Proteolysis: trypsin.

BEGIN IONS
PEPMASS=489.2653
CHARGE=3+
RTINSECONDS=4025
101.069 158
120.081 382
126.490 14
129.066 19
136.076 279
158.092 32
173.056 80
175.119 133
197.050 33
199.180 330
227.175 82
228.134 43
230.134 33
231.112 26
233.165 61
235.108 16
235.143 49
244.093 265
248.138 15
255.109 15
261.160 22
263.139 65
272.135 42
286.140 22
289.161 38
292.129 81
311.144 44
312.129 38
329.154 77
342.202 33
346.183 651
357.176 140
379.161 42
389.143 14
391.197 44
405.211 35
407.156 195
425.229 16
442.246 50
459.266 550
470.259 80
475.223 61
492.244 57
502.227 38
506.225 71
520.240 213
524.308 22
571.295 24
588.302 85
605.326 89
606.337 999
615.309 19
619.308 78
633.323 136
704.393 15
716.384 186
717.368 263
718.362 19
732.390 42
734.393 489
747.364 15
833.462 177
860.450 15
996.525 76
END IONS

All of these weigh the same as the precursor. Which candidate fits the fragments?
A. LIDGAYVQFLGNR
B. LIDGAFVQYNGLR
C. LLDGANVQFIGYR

Best fit: A
Matching the b and y ions to the spectrum gives 15 for A, 9 for B and 5 for C.

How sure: 0.99
Ions assigned: 120.081 (immonium F); 129.066 (internal-GA); 136.076 (immonium Y); 158.092 (y(1)-17); 173.056 (internal-DG); 175.119 (y(1)); 199.180 (a(2)); 227.175 (b(2)); 228.134 (internal-VQ); 230.134 (y(4)^2+); 233.165 (internal-FL-28); 235.108 (internal-AY); 235.143 (internal-YV-28); 244.093 (internal-DGA); 261.160 (internal-FL); 263.139 (internal-YV); 272.135 (y(2)-17); 286.140 (internal-IDG); 289.161 (y(2)); 292.129 (internal-GAY); 329.154 (y(3)-17); 342.202 (b(3)); 346.183 (y(3)); 357.176 (internal-IDGA); 391.197 (internal-YVQ); 407.156 (internal-DGAY); 459.266 (y(4)); 470.259 (b(5)); 605.326 (a(6)); 606.337 (y(5)); 615.309 (b(6)-18); 633.323 (b(6)); 704.393 (a(7)); 717.368 (y(6)-17); 732.390 (b(7)); 734.393 (y(6)); 833.462 (y(7)); 860.450 (b(8)); 996.525 (y(8))